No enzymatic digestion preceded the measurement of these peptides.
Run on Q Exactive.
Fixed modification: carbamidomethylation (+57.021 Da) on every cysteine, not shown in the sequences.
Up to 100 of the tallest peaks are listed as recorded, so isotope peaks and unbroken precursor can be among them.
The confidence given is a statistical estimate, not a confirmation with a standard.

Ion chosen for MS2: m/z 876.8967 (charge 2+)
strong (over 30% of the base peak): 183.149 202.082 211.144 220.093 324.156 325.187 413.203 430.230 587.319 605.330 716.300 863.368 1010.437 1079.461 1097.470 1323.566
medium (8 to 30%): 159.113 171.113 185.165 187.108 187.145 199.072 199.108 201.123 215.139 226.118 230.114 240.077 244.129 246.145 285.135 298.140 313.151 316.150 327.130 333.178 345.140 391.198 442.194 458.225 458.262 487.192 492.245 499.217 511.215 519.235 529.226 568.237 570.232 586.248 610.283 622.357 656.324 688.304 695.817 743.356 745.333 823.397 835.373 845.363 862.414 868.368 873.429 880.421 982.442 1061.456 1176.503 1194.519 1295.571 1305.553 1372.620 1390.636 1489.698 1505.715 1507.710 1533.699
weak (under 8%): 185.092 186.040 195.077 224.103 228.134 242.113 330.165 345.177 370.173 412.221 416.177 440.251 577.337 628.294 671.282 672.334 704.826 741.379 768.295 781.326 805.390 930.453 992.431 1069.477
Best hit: TQDAYHFFSPEPLNS, probability 99%
Formula: C80H109N19O26
Precursor error: -0.2 ppm
Share of listed intensity explained: 62%
Bond coverage: 11 of 14
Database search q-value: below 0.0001
Source protein: Membrane-spanning 4-domains subfamily A member 6D (Ms4a6d, Q99N07)
Precursor neutral mass: 1751.779 Da
Stretches of unproven order: T1-Q2, Y5-H6, N14-S15
Peaks accounted for: 220.093 y2 | 333.178 y3 | 430.230 y4 | 656.324 y6 | 743.356 y7 | 704.826 y12(2+) | 230.114 b2 | 345.140 b3 | 416.177 b4 | 716.300 b6 | 863.368 b7 | 1010.437 b8 | 1097.470 b9 | 1194.519 b10 | 1323.566 b11 | 1533.699 b13 | 202.082 y2-H2O | 316.150 y3-NH3 | 412.221 y4-H2O | 413.203 y4-NH3 | 1390.636 y12-H2O | 327.130 b3-H2O | 845.363 b7-H2O | 992.431 b8-H2O | 1079.461 b9-H2O | 1176.503 b10-H2O | 1305.553 b11-H2O | 688.304 a6 | 835.373 a7 | 982.442 a8 | 1069.477 a9 | 1295.571 a11 | 1505.715 a13 | 183.149 int. PL-CO | 185.092 int. SP | 211.144 int. PL | 228.134 int. LN | 285.135 int. HF | 324.156 int. PEP | 325.187 int. PLN | 487.192 int. DAYH | 519.235 int. AYHF